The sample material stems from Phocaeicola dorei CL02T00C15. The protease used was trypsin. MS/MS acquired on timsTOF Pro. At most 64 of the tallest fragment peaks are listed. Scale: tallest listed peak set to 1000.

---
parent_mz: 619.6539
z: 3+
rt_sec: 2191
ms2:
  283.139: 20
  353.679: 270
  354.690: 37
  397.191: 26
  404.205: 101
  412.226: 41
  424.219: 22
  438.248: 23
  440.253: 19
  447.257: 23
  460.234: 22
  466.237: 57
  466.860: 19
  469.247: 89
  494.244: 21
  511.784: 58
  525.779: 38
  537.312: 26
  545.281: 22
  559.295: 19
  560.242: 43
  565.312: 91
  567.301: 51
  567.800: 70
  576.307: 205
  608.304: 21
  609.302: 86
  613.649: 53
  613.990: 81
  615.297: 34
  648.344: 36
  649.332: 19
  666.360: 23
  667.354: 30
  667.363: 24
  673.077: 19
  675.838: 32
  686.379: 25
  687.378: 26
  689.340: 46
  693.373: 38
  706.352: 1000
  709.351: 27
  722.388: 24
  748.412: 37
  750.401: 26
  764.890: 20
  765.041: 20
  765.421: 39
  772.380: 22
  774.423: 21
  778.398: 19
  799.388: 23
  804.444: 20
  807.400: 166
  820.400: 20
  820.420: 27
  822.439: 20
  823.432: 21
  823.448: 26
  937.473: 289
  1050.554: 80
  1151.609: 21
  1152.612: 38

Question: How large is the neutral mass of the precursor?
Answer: By the relation M = (m/z − 1.00728) × 3, M is 1855.940 Da.

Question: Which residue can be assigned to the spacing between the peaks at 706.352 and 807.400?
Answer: For a gap of 101.048, the match is threonine (T), with residue mass 101.048.

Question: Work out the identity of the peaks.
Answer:
internal-PGQ: 283.139
y6 2+: 353.679
y7 2+: 404.205
y3: 424.219
a4: 438.248
b9-H2O 2+: 460.234
b4: 466.237
b9 2+: 469.247
b10 2+: 525.779
a5: 537.312
internal-PGQNY: 560.242
b5: 565.312
b11-H2O 2+: 567.301
b11-NH3 2+: 567.800
b11 2+: 576.307
y5: 609.302
precursor-H2O 3+: 613.649
precursor-NH3 3+: 613.990
b6-H2O: 648.344
b6-NH3: 649.332
b6: 666.360
y6: 706.352
b7-NH3: 748.412
y14 2+: 764.890
b7: 765.421
b8-H2O: 804.444
y7: 807.400
b8: 822.439
b9: 937.473
b10: 1050.554
b11: 1151.609

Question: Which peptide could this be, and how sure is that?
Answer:
1) TNIHVTVGDITPGQNYK | 0.99

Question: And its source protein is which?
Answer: Uncharacterized protein (FSA04_08580, A0A5C6L8L7), residues 105 to 121; the same sequence is also encoded elsewhere (other genes: 3).

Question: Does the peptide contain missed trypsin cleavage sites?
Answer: No.